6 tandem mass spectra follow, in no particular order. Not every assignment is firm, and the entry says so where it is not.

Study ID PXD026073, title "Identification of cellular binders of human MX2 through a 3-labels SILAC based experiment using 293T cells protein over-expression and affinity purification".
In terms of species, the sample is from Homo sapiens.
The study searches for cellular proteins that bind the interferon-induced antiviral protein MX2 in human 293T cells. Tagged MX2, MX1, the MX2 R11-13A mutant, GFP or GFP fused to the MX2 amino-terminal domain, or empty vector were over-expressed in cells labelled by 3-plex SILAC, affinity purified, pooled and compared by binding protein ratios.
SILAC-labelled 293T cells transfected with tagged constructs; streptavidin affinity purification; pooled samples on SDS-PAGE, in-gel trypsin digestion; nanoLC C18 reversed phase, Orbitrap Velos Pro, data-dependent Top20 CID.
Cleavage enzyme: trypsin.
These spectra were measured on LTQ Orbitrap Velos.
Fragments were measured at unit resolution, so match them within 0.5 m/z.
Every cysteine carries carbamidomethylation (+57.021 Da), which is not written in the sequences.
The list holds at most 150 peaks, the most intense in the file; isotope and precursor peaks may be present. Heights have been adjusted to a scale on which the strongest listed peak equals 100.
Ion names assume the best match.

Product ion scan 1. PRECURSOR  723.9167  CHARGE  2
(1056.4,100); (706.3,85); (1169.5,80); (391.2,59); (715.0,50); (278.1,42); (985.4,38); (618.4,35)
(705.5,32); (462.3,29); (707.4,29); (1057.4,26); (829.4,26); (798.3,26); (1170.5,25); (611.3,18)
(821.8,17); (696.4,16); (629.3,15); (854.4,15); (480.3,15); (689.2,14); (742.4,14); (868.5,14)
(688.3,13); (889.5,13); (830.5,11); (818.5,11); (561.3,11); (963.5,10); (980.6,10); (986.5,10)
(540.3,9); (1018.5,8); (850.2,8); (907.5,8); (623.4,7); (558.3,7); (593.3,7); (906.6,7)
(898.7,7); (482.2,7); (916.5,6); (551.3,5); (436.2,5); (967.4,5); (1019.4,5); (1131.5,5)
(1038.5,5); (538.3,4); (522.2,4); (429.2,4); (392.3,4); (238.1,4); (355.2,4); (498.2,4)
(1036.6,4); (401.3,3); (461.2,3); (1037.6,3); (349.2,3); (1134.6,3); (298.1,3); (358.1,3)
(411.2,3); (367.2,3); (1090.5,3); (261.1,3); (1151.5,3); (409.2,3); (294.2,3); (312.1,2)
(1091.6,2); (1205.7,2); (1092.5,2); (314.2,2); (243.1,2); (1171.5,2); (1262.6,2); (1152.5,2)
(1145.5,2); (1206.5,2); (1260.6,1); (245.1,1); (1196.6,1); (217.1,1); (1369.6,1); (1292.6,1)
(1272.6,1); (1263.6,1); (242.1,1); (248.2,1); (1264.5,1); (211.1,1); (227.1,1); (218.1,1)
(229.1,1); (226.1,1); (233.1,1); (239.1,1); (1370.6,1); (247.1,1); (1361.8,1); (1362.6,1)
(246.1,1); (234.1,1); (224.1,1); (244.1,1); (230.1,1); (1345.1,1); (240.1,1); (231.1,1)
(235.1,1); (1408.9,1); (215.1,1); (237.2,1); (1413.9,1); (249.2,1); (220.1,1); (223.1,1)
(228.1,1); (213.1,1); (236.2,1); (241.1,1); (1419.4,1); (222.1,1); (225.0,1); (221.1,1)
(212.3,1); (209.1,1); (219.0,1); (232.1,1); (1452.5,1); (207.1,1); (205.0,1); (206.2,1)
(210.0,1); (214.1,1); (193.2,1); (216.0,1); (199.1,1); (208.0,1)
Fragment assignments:
278.1 y2
391.2 y3
618.4 y5
705.5 y6
1018.5 y9
429.2 b4
742.4 b7
829.4 b8
1056.4 b10
1169.5 b11
261.1 y2-NH3
688.3 y6-NH3
411.2 b4-H2O
498.2 b5-H2O
1038.5 b10-H2O
1151.5 b11-H2O
401.3 a4
715.0 prec-H2O^2
392.3 y3 iso1
830.5 b8 iso1
1019.4 y9 iso1
1057.4 b10 iso1
1170.5 b11 iso1
Best match: TIITSPESLNLPR(+6) (prob. 0.35); or none of these (prob. 0.65)

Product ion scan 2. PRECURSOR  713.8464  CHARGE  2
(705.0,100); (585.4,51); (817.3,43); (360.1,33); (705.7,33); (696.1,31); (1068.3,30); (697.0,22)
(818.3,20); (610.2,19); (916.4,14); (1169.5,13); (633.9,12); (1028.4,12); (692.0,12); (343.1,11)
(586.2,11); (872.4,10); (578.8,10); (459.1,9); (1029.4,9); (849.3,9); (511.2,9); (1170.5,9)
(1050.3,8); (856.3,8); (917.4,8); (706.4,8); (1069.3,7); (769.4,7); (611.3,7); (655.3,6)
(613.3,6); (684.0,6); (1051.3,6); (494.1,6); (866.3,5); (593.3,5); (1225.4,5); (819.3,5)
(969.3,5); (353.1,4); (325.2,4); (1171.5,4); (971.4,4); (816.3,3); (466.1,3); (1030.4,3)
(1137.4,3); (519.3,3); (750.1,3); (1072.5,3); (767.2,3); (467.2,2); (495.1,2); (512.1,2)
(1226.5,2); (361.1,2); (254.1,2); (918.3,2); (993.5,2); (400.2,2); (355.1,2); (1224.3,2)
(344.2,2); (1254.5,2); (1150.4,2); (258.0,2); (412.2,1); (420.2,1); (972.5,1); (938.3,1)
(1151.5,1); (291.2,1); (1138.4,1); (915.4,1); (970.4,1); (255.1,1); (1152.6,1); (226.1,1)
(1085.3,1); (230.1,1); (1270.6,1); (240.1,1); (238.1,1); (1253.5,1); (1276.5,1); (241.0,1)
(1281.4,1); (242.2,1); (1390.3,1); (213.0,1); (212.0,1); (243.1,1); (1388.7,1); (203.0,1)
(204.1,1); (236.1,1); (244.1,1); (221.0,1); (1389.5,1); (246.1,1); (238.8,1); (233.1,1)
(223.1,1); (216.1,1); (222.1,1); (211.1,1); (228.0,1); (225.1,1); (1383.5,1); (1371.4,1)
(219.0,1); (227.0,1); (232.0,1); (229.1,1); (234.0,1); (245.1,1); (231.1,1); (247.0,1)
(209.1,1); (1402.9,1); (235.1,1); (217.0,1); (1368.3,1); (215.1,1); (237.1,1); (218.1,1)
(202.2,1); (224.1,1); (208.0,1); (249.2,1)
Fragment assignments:
817.3 y7
916.4 y8
459.1 y8^2
1072.5 y10
1169.5 y11
585.4 y11^2
633.9 y12^2
511.2 b5
610.2 b6
494.1 b5-NH3
705.0 prec-H2O^2
705.7 prec-NH3^2
495.1 b5-NH3 iso1
512.1 b5 iso1
611.3 b6 iso1
818.3 y7 iso1
917.4 y8 iso1
1170.5 y11 iso1
Best match: CPPGVVPACHNSK(+4) (prob. 0.99)
Mods: a SILAC label on K13
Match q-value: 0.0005
Species: Homo sapiens

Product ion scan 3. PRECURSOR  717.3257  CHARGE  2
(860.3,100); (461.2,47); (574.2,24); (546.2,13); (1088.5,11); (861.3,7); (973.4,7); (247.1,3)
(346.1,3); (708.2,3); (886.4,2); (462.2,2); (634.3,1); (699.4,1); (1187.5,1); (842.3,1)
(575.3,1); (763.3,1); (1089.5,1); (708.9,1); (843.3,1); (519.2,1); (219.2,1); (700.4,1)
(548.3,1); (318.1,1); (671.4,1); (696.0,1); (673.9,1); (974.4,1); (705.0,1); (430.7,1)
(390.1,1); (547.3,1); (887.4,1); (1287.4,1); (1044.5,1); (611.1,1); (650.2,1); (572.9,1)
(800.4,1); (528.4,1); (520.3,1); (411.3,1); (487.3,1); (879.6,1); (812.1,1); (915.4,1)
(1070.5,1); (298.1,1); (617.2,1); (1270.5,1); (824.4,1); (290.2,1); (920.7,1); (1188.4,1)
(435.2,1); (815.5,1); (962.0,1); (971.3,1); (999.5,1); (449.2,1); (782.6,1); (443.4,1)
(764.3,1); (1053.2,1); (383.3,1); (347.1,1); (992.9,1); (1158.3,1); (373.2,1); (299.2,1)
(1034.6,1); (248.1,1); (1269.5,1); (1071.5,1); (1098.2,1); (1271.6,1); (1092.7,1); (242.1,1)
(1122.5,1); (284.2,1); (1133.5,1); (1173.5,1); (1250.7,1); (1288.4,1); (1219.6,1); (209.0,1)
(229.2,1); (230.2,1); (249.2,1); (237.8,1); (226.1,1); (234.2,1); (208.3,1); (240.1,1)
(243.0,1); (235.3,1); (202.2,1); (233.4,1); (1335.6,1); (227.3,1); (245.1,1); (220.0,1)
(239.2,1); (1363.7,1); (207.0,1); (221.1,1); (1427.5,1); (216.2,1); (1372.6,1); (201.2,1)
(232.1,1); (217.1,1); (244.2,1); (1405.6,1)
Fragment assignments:
860.3 y7
973.4 y8
1088.5 y9
247.1 b2
346.1 b3
461.2 b4
574.2 b5
546.2 a5
708.2 prec-H2O^2
462.2 b4 iso1
575.3 b5 iso1
861.3 y7 iso1
974.4 y8 iso1
1089.5 y9 iso1
Best match: (+26)-YGVDIPEDENEK (prob. 0.90)
Mods: an acetaldehyde adduct on the N-terminus
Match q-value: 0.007
Species: Homo sapiens

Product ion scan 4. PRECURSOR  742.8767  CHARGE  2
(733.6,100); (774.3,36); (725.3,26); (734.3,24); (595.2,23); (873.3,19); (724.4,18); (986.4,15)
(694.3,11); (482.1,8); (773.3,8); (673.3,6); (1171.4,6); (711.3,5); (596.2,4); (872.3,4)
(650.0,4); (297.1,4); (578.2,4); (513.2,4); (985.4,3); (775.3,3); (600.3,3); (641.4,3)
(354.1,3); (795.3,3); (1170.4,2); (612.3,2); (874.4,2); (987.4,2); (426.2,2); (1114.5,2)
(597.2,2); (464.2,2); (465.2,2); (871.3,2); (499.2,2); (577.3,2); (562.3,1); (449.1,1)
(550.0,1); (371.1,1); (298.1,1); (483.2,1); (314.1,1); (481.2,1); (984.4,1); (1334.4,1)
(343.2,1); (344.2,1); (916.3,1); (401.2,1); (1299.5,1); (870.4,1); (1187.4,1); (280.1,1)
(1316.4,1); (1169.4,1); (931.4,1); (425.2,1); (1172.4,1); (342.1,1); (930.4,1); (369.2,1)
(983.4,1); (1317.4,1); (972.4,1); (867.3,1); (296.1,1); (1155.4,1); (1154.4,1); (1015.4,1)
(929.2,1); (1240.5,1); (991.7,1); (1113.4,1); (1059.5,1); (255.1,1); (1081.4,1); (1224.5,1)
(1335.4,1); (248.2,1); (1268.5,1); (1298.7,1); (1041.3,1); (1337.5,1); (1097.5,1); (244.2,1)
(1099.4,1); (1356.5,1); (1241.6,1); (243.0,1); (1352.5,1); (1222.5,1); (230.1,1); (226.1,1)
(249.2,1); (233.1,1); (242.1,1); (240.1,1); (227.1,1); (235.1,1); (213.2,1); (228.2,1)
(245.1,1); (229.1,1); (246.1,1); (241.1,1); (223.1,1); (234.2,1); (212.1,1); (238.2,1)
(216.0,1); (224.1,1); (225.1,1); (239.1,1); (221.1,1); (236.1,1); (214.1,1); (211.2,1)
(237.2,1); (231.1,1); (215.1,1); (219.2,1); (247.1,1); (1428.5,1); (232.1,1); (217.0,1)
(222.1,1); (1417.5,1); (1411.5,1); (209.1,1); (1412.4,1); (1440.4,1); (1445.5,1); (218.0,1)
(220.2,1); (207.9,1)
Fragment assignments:
513.2 y5
673.3 y6
774.3 y7
873.3 y8
986.4 y9
1171.4 y11
612.3 b6
711.3 b7
641.4 y12-H2O^2
297.1 b3-NH3
354.1 b4-NH3
482.1 b5-NH3
595.2 b6-NH3
694.3 b7-NH3
795.3 b8-NH3
1170.4 b12-NH3
733.6 prec-H2O^2
483.2 b5-NH3 iso1
596.2 b6-NH3 iso1
775.3 y7 iso1
874.4 y8 iso1
987.4 y9 iso1
1172.4 y11 iso1
Best match: QGQGQLVTCSGAFK(+4) (prob. 0.99)
Mods: a SILAC label on K14
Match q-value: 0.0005
Species: Homo sapiens

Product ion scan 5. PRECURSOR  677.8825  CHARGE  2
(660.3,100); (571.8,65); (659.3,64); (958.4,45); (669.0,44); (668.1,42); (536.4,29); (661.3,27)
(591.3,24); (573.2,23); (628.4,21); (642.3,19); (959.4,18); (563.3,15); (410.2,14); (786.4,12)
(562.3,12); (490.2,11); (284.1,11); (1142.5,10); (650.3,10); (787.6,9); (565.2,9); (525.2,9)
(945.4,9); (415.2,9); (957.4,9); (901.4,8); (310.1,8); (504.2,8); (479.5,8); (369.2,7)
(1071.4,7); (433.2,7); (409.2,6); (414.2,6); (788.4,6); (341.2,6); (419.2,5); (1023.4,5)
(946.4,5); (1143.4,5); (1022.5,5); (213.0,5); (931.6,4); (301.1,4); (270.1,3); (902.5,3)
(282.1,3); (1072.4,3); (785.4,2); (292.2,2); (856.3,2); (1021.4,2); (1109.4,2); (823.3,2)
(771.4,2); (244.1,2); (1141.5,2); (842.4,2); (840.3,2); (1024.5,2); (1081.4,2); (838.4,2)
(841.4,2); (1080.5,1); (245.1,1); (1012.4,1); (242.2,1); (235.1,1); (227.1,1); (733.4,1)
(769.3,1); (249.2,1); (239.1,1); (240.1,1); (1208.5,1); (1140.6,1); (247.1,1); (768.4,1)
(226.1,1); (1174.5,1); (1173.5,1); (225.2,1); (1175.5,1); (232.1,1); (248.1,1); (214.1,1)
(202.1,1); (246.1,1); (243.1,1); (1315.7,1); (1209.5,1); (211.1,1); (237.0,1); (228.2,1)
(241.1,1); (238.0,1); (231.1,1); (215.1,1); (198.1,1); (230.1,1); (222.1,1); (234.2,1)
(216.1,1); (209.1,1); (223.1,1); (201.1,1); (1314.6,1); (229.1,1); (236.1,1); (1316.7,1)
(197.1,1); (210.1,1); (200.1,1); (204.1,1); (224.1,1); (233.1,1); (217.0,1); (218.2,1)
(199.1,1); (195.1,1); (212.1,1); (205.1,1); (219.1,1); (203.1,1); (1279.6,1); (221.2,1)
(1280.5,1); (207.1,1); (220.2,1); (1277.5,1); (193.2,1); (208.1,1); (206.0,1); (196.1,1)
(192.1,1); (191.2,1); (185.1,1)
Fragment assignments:
282.1 y2
410.2 y3
525.2 y4
786.4 y6
901.4 y7
958.4 y8
1071.4 y9
536.4 y9^2
1142.5 y10
571.8 y10^2
628.4 y11^2
213.0 b2
284.1 b3
945.4 b9
369.2 a4
669.0 prec-H2O^2
902.5 y7 iso1
946.4 b9 iso1
959.4 y8 iso1
1072.4 y9 iso1
1143.4 y10 iso1
Best match: VLAIGDEK(+4)DQTR(+6) (prob. 0.99)
Mods: a SILAC label on K8 and a heavy SILAC label on R12
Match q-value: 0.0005
Species: Homo sapiens

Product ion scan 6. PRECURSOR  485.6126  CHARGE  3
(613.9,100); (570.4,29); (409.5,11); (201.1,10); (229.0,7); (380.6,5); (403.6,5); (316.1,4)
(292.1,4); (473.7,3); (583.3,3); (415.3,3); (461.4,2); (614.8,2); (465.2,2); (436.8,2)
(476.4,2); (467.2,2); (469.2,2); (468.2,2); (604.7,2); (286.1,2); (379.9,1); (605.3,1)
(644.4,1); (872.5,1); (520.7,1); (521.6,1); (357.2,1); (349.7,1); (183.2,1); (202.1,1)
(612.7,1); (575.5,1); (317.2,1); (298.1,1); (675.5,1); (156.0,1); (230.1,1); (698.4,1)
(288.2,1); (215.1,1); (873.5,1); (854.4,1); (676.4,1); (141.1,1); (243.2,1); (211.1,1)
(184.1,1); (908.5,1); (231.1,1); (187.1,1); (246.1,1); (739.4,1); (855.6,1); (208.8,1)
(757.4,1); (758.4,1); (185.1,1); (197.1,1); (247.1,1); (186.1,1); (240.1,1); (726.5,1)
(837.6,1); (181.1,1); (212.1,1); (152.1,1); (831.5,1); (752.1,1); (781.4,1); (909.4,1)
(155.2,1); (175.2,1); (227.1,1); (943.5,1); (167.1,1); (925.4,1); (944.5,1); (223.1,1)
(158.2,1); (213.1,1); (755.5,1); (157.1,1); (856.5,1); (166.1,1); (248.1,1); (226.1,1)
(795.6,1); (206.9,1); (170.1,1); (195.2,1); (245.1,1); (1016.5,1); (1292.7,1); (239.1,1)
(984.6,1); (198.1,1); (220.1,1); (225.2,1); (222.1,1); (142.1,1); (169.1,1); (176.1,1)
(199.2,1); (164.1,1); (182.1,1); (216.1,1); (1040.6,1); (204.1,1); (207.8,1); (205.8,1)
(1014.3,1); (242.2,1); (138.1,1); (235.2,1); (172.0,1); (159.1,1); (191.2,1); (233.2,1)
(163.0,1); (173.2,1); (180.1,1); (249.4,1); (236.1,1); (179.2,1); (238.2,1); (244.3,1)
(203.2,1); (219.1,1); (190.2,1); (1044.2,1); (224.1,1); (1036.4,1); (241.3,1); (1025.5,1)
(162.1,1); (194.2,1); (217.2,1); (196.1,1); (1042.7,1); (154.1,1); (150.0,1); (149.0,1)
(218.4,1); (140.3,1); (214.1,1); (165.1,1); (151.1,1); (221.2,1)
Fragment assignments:
415.3 y3
583.3 y5
292.1 y5^2
570.4 y10^2
380.6 y10^3
613.9 y11^2
409.5 y11^3
229.0 b2
316.1 b3
436.8 b8^2
469.2 y4-NH3
476.4 b9-H2O^2
201.1 a2
Best match: DISPVLK(+4)DPASFR(+6) (prob. 0.85); or none of these (prob. 0.15)
Mods: a SILAC label on K7 and a heavy SILAC label on R13
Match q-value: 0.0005
Species: Homo sapiens